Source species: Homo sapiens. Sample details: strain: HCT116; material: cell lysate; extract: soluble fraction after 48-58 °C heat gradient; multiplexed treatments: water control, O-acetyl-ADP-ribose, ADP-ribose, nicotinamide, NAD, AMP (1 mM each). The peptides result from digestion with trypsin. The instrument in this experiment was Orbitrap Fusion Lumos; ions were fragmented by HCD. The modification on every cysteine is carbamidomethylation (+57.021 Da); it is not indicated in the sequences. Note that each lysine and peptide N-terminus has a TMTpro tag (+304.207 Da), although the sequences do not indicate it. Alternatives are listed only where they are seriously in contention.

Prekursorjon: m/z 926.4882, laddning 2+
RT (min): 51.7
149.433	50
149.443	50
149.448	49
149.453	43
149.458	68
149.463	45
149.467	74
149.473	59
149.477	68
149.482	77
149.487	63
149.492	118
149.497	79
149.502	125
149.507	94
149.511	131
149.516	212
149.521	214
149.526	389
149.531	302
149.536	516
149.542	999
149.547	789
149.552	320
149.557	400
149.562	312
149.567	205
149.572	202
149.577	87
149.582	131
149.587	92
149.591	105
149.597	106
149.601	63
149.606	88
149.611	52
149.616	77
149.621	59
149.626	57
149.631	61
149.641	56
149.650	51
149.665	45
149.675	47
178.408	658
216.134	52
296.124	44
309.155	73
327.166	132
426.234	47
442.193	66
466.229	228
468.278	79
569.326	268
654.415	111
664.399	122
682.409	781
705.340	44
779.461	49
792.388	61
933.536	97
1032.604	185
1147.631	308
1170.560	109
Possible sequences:
1) YTLPPGVDPTQVSSS (99%)
Chemical formula: C76[13C]7H131N17[15N]2O28
Precursor mass error: +1.7 ppm
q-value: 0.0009
Protein's organism: Homo sapiens
Cleavage: one end was not made by the enzyme
Interpreted peaks:
149.433	50 n/a
149.443	50 n/a
149.448	49 n/a
149.453	43 n/a
149.458	68 n/a
149.463	45 n/a
149.467	74 n/a
149.473	59 n/a
149.477	68 n/a
149.482	77 n/a
149.487	63 n/a
149.492	118 n/a
149.497	79 n/a
149.502	125 n/a
149.507	94 n/a
149.511	131 n/a
149.516	212 n/a
149.521	214 n/a
149.526	389 n/a
149.531	302 n/a
149.536	516 n/a
149.542	999 n/a
149.547	789 n/a
149.552	320 n/a
149.557	400 n/a
149.562	312 n/a
149.567	205 n/a
149.572	202 n/a
149.577	87 n/a
149.582	131 n/a
149.587	92 n/a
149.591	105 n/a
149.597	106 n/a
149.601	63 n/a
149.606	88 n/a
149.611	52 n/a
149.616	77 n/a
149.621	59 n/a
149.626	57 n/a
149.631	61 n/a
149.641	56 n/a
149.650	51 n/a
149.665	45 n/a
149.675	47 n/a
178.408	658 n/a
216.134	52 n/a
296.124	44 n/a
309.155	73 int. PTQ-H2O
327.166	132 int. PTQ
426.234	47 int. PTQV
442.193	66 int. DPTQ
466.229	228 int. PPGVD
468.278	79 b1
569.326	268 b2
654.415	111 a3
664.399	122 b3-H2O
682.409	781 b3
705.340	44 y7
779.461	49 b4
792.388	61 n/a
933.536	97 b6
1032.604	185 b7
1147.631	308 b8
1170.560	109 y12